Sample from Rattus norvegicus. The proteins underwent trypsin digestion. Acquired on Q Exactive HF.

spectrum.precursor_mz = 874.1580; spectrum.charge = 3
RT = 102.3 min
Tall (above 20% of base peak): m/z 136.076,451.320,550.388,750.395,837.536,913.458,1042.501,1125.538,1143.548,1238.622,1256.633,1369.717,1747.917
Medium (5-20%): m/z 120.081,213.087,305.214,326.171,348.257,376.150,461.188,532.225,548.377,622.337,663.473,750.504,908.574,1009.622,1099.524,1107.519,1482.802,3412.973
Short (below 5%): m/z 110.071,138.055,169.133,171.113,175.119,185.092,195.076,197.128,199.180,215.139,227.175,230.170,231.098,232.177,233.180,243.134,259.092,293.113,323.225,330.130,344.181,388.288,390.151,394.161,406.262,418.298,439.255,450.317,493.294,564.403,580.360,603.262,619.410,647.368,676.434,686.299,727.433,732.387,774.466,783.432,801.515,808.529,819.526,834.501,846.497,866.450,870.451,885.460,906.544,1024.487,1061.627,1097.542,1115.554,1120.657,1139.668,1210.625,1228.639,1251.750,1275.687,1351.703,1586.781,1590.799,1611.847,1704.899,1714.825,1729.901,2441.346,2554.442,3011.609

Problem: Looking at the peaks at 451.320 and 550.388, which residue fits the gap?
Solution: The spacing comes out at 99.068. That corresponds to valine (V), residue mass 99.068.

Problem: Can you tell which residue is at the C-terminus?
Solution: Lysine, written K.

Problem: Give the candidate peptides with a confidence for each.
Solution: (+304.21)-TSEQYETLLIETASSLVK(+304.21)
Assignment confidence: almost certain

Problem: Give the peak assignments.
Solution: 136.076 [imm Y]; 197.128 [TL-H2O internal]; 199.180 [LL-CO internal]; 213.087 [ET-H2O internal]; 215.139 [TL internal]; 227.175 [LL internal]; 231.098 [ET internal]; 243.134 [IE internal]; 293.113 [YE internal]; 305.214 [intact tag]; 326.171 [ETL-H2O internal]; 344.181 [ETL internal]; 376.150 [YET-H2O internal]; 394.161 [YET internal]; 406.262 [b1]; 451.320 [y1]; 493.294 [b2]; 550.388 [y2]; 622.337 [b3]; 663.473 [y3]; 732.387 [b4-H2O]; 750.395 [b4]; 750.504 [y4]; 819.526 [y5-H2O]; 837.536 [y5]; 885.460 [a5]; 908.574 [y6]; 913.458 [b5]; 1009.622 [y7]; 1024.487 [b6-H2O]; 1042.501 [b6]; 1115.554 [a7]; 1120.657 [y8-H2O]; 1125.538 [b7-H2O]; 1143.548 [b7]; 1228.639 [a8]; 1238.622 [b8-H2O]; 1251.750 [y9]; 1256.633 [b8]; 1351.703 [b9-H2O]; 1369.717 [b9]; 1482.802 [b10]; 1611.847 [b11]